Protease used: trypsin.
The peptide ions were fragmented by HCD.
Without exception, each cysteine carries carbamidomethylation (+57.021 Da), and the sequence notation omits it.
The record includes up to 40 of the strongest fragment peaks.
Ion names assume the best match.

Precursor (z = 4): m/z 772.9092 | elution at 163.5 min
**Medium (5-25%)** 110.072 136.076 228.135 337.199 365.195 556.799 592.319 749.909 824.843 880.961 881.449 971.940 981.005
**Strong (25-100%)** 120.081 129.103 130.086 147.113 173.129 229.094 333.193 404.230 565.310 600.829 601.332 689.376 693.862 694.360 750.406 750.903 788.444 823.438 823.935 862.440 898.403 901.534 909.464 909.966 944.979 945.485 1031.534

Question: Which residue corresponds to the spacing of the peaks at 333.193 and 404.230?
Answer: Taking the difference yields 71.037, in agreement with alanine (A), residue mass 71.037.

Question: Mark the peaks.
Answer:
m/z 147.113: y1 +K
m/z 333.193: y2 +W
m/z 404.230: y3 +A
m/z 693.862: y12²⁺
m/z 750.406: y13²⁺ +I
m/z 823.935: y14²⁺ +F
m/z 880.961: y15²⁺ +N
m/z 909.464: y16²⁺ +G
m/z 944.979: y17²⁺ +A
m/z 228.135: b3 +VAG
m/z 365.195: b4 +H
m/z 689.376: b7 +PNI
m/z 788.444: b8 +V
m/z 901.534: b9 +I
m/z 565.310: b11²⁺ +NN
m/z 600.829: b12²⁺ +A
m/z 129.103: y1-H2O
m/z 130.086: y1-NH3
m/z 556.799: b11-NH3²⁺
m/z 592.319: b12-NH3²⁺
m/z 337.199: a4
m/z 229.094: internal-NN
m/z 110.072: H immonium
m/z 120.081: F immonium
m/z 601.332: b12²⁺ iso1
m/z 694.360: y12²⁺ iso1
m/z 750.903: y13²⁺ iso1
m/z 909.966: y16²⁺ iso1
m/z 945.485: y17²⁺ iso1

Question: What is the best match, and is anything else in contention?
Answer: VAGHPNIVINNAAGNFISPTERLSPN[Deamidated]AWK
Estimated confidence: good
Competing matches: VAGHPNIVINNAAGN[Deamidated]FISPTERLSPNAWK, speculative
The doubt is over which residue is modified.